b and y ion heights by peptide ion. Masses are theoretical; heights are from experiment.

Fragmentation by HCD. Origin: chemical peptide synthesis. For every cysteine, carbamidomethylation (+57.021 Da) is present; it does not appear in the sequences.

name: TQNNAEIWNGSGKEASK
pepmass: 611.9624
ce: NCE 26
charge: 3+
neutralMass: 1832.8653
ions:
  - [147.113, 3.4, "y1"]
  - [230.114, 40.2, "b2"]
  - [234.145, 2.3, "y2"]
  - [305.182, 2.3, "y3"]
  - [344.156, 2.3, "b3"]
  - [382.201, 1.1, "y8²⁺"]
  - [434.225, 2.3, "y4"]
  - [439.222, 4.6, "y9²⁺"]
  - [458.199, 2.3, "b4"]
  - [529.237, 3.4, "b5"]
  - [532.262, 10.3, "y10²⁺"]
  - [588.804, 8.0, "y11²⁺"]
  - [619.341, 3.4, "y6"]
  - [653.325, 12.6, "y12²⁺"]
  - [658.279, 3.4, "b6"]
  - [688.844, 12.6, "y13²⁺"]
  - [706.373, 2.3, "y7"]
  - [745.865, 14.9, "y14²⁺"]
  - [763.394, 9.2, "y8"]
  - [771.363, 4.6, "b7"]
  - [802.887, 100.0, "y15²⁺"]
  - [866.916, 3.4, "y16²⁺"]
  - [877.437, 9.2, "y9"]
  - [1063.517, 8.0, "y10"]
  - [1176.601, 3.4, "y11"]
  - [1305.643, 1.1, "y12"]

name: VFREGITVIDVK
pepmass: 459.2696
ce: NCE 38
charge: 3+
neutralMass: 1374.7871
ions:
  - [147.113, 57.0, "y1"]
  - [202.126, 2.0, "b3²⁺"]
  - [246.181, 100.0, "y2"]
  - [247.144, 3.0, "b2"]
  - [337.708, 51.0, "y6²⁺"]
  - [361.208, 32.0, "y3"]
  - [402.224, 2.0, "b7²⁺"]
  - [403.245, 10.0, "b3"]
  - [474.292, 42.0, "y4"]
  - [532.288, 7.0, "b4"]
  - [565.332, 2.0, "y10²⁺"]
  - [573.361, 21.0, "y5"]
  - [589.309, 64.0, "b5"]
  - [638.867, 4.0, "y11²⁺"]
  - [674.408, 75.0, "y6"]
  - [702.393, 27.0, "b6"]
  - [803.441, 25.0, "b7"]
  - [902.509, 3.0, "b8"]
  - [1130.620, 2.0, "b10"]

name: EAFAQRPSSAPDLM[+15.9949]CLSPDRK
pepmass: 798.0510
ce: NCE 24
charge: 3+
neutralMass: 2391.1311
ions:
  - [303.214, 50.0, "y2"]
  - [515.294, 100.0, "y4"]
  - [568.284, 100.0, "y9²⁺"]
  - [602.326, 100.0, "y5"]
  - [674.323, 100.0, "y11²⁺"]
  - [875.440, 50.0, "y7"]
  - [1045.506, 100.0, "b10"]

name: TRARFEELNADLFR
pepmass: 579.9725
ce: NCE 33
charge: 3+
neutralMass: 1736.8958
ions:
  - [175.119, 30.0, "y1"]
  - [243.151, 5.0, "b4²⁺"]
  - [258.156, 2.0, "b2"]
  - [311.171, 1.0, "y5²⁺"]
  - [322.187, 4.0, "y2"]
  - [381.206, 11.0, "b6²⁺"]
  - [435.271, 41.0, "y3"]
  - [445.728, 14.0, "b7²⁺"]
  - [502.270, 3.0, "b8²⁺"]
  - [550.298, 12.0, "y4"]
  - [559.291, 10.0, "b9²⁺"]
  - [594.810, 4.0, "b10²⁺"]
  - [621.336, 14.0, "y5"]
  - [652.323, 100.0, "b11²⁺"]
  - [708.865, 17.0, "b12²⁺"]
  - [735.378, 17.0, "y6"]
  - [740.881, 10.0, "y12²⁺"]
  - [782.399, 9.0, "b13²⁺"]
  - [848.462, 7.0, "y7"]
  - [977.505, 4.0, "y8"]

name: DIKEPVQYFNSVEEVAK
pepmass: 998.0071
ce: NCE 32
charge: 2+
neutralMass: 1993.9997
ions:
  - [147.113, 15.0, "y1"]
  - [218.150, 22.0, "y2"]
  - [229.118, 11.0, "b2"]
  - [317.218, 11.0, "y3"]
  - [357.213, 18.0, "b3"]
  - [446.261, 13.0, "y4"]
  - [486.256, 100.0, "b4"]
  - [487.253, 23.0, "b8²⁺"]
  - [575.304, 14.0, "y5"]
  - [583.309, 6.0, "b5"]
  - [661.325, 5.0, "b11²⁺"]
  - [674.372, 7.0, "y6"]
  - [682.377, 4.0, "b6"]
  - [755.383, 12.0, "y13²⁺"]
  - [761.404, 13.0, "y7"]
  - [810.436, 5.0, "b7"]
  - [875.447, 21.0, "y8"]
  - [883.952, 13.0, "y15²⁺"]
  - [940.494, 4.0, "y16²⁺"]
  - [973.499, 4.0, "b8"]
  - [1022.515, 27.0, "y9"]
  - [1185.579, 28.0, "y10"]
  - [1313.637, 16.0, "y11"]
  - [1412.706, 4.0, "y12"]
  - [1509.758, 75.0, "y13"]
  - [1549.753, 2.0, "b13"]
  - [1638.801, 15.0, "y14"]
  - [1678.796, 2.0, "b14"]
  - [1766.896, 6.0, "y15"]

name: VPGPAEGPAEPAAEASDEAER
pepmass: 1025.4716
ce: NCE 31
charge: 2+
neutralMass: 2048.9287
ions:
  - [175.119, 13.1, "y1"]
  - [197.128, 6.6, "b2"]
  - [254.150, 1.6, "b3"]
  - [375.199, 6.6, "y3"]
  - [422.240, 8.2, "b5"]
  - [504.241, 19.7, "y4"]
  - [551.282, 11.5, "b6"]
  - [608.304, 9.8, "b7"]
  - [706.300, 4.9, "y6"]
  - [721.823, 3.3, "y14²⁺"]
  - [750.334, 3.3, "y15²⁺"]
  - [776.394, 1.6, "b9"]
  - [777.337, 14.8, "y7"]
  - [898.900, 22.9, "y18²⁺"]
  - [905.436, 16.4, "b10"]
  - [906.380, 8.2, "y8"]
  - [927.411, 13.1, "y19²⁺"]
  - [975.937, 82.0, "y20²⁺"]
  - [977.417, 8.2, "y9"]
  - [1048.454, 4.9, "y10"]
  - [1145.507, 100.0, "y11"]
  - [1273.606, 1.6, "b14"]
  - [1274.550, 14.8, "y12"]
  - [1345.587, 4.9, "y13"]
  - [1442.639, 37.7, "y14"]
  - [1499.661, 54.1, "y15"]
  - [1628.703, 14.8, "y16"]
  - [1699.741, 3.3, "y17"]
  - [1853.815, 14.8, "y19"]

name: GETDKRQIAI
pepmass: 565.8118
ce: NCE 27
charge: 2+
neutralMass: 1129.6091
ions:
  - [132.102, 4.0, "y1"]
  - [187.071, 25.0, "b2"]
  - [203.139, 11.0, "y2"]
  - [288.119, 8.0, "b3"]
  - [316.223, 3.0, "y3"]
  - [364.742, 22.0, "y6²⁺"]
  - [403.146, 9.0, "b4"]
  - [408.204, 6.0, "b7²⁺"]
  - [422.256, 6.0, "y7²⁺"]
  - [464.746, 59.0, "b8²⁺"]
  - [472.780, 61.0, "y8²⁺"]
  - [500.265, 100.0, "b9²⁺"]
  - [537.301, 4.0, "y9²⁺"]
  - [600.383, 12.0, "y5"]
  - [687.342, 6.0, "b6"]
  - [728.478, 19.0, "y6"]
  - [815.401, 7.0, "b7"]
  - [843.505, 12.0, "y7"]
  - [928.485, 10.0, "b8"]
  - [944.552, 17.0, "y8"]
  - [999.522, 5.0, "b9"]